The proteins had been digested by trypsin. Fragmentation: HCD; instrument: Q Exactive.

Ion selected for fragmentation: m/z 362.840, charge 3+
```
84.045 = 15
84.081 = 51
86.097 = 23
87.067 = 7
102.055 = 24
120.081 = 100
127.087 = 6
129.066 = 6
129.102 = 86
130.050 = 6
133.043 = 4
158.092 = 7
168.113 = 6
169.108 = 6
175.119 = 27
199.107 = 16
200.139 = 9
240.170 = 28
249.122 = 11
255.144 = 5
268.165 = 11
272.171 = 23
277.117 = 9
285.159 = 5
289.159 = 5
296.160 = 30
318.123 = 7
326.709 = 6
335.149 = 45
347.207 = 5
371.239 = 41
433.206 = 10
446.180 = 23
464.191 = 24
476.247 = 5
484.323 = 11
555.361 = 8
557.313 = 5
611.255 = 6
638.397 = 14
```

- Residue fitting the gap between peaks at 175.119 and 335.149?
  Delta = 160.030; match: cysteine (C) with carbamidomethylation (residue mass 160.031).

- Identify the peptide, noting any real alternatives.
  AKFEFEC[Carbamidomethyl]R, probability 98%

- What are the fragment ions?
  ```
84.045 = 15 imm E-H2O
84.081 = 51 imm K-NH3
86.097 = 23 ?
87.067 = 7 ?
102.055 = 24 imm E
120.081 = 100 imm F
127.087 = 6 ?
129.066 = 6 ?
129.102 = 86 ?
130.050 = 6 ?
133.043 = 4 imm C(cam)
158.092 = 7 y1-NH3
168.113 = 6 ?
169.108 = 6 ?
175.119 = 27 y1
199.107 = 16 ?
200.139 = 9 b2
240.170 = 28 ?
249.122 = 11 ?
255.144 = 5 ?
268.165 = 11 ?
272.171 = 23 ?
277.117 = 9 ?
285.159 = 5 ?
289.159 = 5 ?
296.160 = 30 ?
318.123 = 7 y2-NH3
326.709 = 6 ?
335.149 = 45 y2
347.207 = 5 b3
371.239 = 41 ?
433.206 = 10 ?
446.180 = 23 y3-H2O
464.191 = 24 y3
476.247 = 5 b4
484.323 = 11 ?
555.361 = 8 ?
557.313 = 5 ?
611.255 = 6 y4
638.397 = 14 ?
```

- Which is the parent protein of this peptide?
  Xaa-Pro aminopeptidase 3 (XPNPEP3, Q9NQH7), residues 284 to 291.

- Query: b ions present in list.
  b2, b3 and b4.

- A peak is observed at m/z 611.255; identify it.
  At m/z 611.255: y4, corresponding to the last 4 residues (FECR), charge 1+.